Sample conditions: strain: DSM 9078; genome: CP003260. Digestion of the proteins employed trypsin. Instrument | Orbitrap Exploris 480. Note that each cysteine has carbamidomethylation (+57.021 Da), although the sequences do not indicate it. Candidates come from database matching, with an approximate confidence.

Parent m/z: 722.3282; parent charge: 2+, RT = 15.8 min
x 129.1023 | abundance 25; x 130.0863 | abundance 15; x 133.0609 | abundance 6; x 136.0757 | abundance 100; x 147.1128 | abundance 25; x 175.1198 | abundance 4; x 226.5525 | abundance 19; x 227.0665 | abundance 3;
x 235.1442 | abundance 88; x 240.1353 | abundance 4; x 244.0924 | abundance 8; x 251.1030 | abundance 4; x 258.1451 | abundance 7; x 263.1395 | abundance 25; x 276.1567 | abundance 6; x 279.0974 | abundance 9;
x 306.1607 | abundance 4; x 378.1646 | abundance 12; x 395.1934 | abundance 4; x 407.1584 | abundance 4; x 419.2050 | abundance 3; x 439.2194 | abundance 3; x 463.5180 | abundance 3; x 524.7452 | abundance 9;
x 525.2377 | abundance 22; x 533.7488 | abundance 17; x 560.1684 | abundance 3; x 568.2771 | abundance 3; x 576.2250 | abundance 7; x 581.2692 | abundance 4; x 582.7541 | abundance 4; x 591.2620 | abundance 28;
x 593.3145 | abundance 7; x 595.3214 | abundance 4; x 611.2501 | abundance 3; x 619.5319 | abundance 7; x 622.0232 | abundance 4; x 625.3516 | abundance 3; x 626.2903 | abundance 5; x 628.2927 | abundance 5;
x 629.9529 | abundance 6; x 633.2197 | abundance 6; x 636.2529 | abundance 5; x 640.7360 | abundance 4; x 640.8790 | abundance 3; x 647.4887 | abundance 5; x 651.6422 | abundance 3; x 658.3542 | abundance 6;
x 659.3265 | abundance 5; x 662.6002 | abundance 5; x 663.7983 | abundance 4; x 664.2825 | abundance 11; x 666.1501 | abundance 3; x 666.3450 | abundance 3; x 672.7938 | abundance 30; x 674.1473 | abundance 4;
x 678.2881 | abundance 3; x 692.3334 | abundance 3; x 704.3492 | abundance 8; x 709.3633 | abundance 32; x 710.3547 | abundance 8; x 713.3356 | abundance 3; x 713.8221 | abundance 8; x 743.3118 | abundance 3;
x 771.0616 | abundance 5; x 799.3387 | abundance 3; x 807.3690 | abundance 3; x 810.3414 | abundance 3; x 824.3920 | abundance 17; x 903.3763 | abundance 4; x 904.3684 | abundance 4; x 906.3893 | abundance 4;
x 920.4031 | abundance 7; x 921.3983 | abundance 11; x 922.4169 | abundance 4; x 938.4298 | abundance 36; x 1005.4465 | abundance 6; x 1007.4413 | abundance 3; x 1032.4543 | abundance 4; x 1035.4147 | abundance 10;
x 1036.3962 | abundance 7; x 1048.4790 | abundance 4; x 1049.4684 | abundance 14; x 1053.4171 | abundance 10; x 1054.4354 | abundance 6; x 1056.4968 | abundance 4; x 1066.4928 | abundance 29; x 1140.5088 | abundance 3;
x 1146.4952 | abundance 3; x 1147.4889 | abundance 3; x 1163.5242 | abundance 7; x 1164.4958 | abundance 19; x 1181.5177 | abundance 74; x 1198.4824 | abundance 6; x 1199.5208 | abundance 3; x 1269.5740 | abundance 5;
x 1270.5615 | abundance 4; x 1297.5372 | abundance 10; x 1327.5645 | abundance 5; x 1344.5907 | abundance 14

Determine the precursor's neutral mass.
1442.642 Da, i.e. (m/z − 1.00728) × 2.

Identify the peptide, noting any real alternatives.
VYDQNDNRYEK (0.99)

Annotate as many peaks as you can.
129.1023 is y1-H2O, 130.0863 is y1-NH3, 136.0757 is immonium Y, 147.1128 is y1, 235.1442 is a2, 244.0924 is int(DQ), 251.1030 is int(YD-CO), 258.1451 is y2-H2O, 263.1395 is b2, 276.1567 is y2, 279.0974 is int(YD), 378.1646 is b3, 407.1584 is int(YDQ), 439.2194 is y3, 524.7452 is y8-H2O++, 525.2377 is y8-NH3++, 533.7488 is y8++, 582.7541 is y9-NH3++, 591.2620 is y9++, 595.3214 is y4, 664.2825 is y10-NH3++, 672.7938 is y10++, 692.3334 is y5-NH3, 709.3633 is y5, 713.8221 is precursor-NH3++, 807.3690 is y6-NH3, 824.3920 is y6, 921.3983 is y7-NH3, 938.4298 is y7, 1005.4465 is b8, 1048.4790 is y8-H2O, 1049.4684 is y8-NH3, 1066.4928 is y8, 1164.4958 is y9-NH3, 1181.5177 is y9, 1297.5372 is b10, 1327.5645 is y10-NH3, 1344.5907 is y10

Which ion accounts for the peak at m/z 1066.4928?
mz=1066.4928; ion=y8; description=the last 8 residues (QNDNRYEK), charge 1+

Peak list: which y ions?
y1, y2, y3, y4, y5, y6, y7, y8, y9 and y10.

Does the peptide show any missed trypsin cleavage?
1 in total, after R8.